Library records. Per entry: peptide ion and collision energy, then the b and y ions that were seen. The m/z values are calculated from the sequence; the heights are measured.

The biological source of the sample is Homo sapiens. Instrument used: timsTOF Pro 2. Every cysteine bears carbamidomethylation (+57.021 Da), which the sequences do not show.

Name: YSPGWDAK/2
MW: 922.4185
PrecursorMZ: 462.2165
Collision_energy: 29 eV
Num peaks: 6
333.177 66 y3
348.155 81 b3
519.256 28 y4
576.278 60 y5
673.330 62 y6
760.362 100 y7

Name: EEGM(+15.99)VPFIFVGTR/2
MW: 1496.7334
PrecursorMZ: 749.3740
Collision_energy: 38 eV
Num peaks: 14
316.114 57 b3
432.257 49 y4
463.149 85 b4
562.218 49 b5
579.325 51 y5
692.409 68 y6
806.339 22 b7
839.477 60 y7
936.530 100 y8
1035.599 30 y9
1066.491 31 b9
1165.560 14 b10
1182.634 31 y10
1239.655 33 y11

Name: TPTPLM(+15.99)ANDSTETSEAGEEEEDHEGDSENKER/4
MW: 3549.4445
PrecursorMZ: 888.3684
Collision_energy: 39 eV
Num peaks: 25
300.155 61 b3
510.292 40 b5
532.236 39 y9++
657.328 61 b6
722.800 50 y12++
728.365 24 b7
762.374 44 y6
787.322 74 y13++
842.408 48 b8
851.843 100 y14++
916.364 50 y15++
934.422 44 y8
944.875 89 y16++
957.435 27 b9
980.394 63 y17++
1044.467 35 b10
1044.915 61 y18++
1063.465 26 y9
1088.431 66 y19++
1138.955 65 y20++
1145.514 43 b11
1200.524 45 y10
1203.476 76 y21++
1274.557 83 b12
1375.605 16 b13

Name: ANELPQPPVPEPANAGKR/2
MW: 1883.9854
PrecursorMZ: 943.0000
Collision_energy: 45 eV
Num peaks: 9
545.315 81 y5
653.325 100 b6
750.378 38 b7
939.501 21 y9
946.499 67 b9
1135.622 84 y11
1232.675 62 y12
1457.786 78 y14
1570.870 14 y15

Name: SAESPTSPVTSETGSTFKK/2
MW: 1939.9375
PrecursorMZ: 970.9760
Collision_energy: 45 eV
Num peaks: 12
523.324 40 y4
573.251 71 b6
660.284 69 b7
667.377 68 y6
757.336 28 b8
856.405 76 b9
897.468 49 y8
984.500 100 y9
1085.547 68 y10
1281.668 10 y12
1368.701 77 y13
1566.801 31 y15

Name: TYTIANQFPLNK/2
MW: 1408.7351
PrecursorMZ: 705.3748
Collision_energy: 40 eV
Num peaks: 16
261.156 28 y2
265.118 22 b2
366.166 27 b3
374.240 29 y3
471.293 69 y4
550.287 28 b5
618.361 25 y5
664.330 32 b6
746.420 53 y6
792.389 30 b7
860.462 63 y7
931.500 100 y8
939.457 26 b8
1044.584 42 y9
1145.631 64 y10
1308.695 14 y11

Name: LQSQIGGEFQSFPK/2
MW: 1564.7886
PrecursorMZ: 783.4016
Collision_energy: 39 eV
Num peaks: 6
753.393 45 y6
813.410 80 b8
939.457 100 y8
996.479 43 y9
1109.563 14 y10
1324.653 55 y12

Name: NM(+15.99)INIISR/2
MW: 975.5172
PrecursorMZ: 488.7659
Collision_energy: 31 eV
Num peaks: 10
262.086 100 b2
262.151 55 y2
375.170 36 b3
375.235 51 y3
488.319 57 y4
489.213 68 b4
602.362 92 y5
715.446 77 y6
802.413 32 b7
862.482 19 y7

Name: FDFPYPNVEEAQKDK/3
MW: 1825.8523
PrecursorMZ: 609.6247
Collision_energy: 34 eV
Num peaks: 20
262.140 22 y2
263.103 58 b2
359.690 74 y6++
507.224 16 b4
518.293 61 y4
579.293 39 y10++
589.330 57 y5
660.825 100 y11++
709.352 59 y12++
718.373 47 y6
767.340 46 b6
782.886 48 y13++
840.399 62 y14++
840.881 75 b14++
847.416 36 y7
881.383 54 b7
946.484 34 y8
1060.527 43 y9
1157.580 62 y10
1320.643 16 y11

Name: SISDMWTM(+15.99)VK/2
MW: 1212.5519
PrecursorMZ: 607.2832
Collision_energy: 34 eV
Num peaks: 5
494.264 100 y4
811.384 41 y6
926.411 7 y7
968.385 41 b8
1013.443 25 y8

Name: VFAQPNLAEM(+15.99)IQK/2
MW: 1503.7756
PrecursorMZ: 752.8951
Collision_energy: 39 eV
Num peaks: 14
247.144 53 b2
318.181 78 b3
446.240 34 b4
535.291 55 y4
664.333 42 y5
735.371 10 y6
770.420 43 b7
848.455 30 y7
962.498 38 y8
1059.550 100 y9
1117.535 71 b10
1187.609 38 y10
1230.619 18 b11
1258.646 18 y11

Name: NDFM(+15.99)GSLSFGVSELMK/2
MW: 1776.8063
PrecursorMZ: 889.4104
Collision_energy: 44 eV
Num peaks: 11
377.146 100 b3
607.312 22 y5
763.402 89 y7
781.319 90 b7
868.351 40 b8
910.470 64 y8
997.502 54 y9
1110.586 33 y10
1254.640 79 y12
1258.541 80 b12
1401.675 65 y13

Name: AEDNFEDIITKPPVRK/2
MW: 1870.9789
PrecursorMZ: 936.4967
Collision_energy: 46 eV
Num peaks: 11
499.335 97 y4
596.388 100 y5
724.483 46 y6
821.295 71 b7
825.531 54 y7
938.615 71 y8
1047.463 94 b9
1051.699 75 y9
1148.511 87 b10
1166.726 57 y10
1276.606 87 b11

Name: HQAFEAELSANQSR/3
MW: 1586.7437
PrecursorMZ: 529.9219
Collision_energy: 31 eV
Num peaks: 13
337.162 54 b3
388.206 88 y7++
390.210 100 y3
484.230 39 b4
504.252 39 y4
575.290 77 y5
613.273 46 b5
662.322 77 y6
684.310 60 b6
775.406 66 y7
813.353 52 b7
904.448 40 y8
975.485 36 y9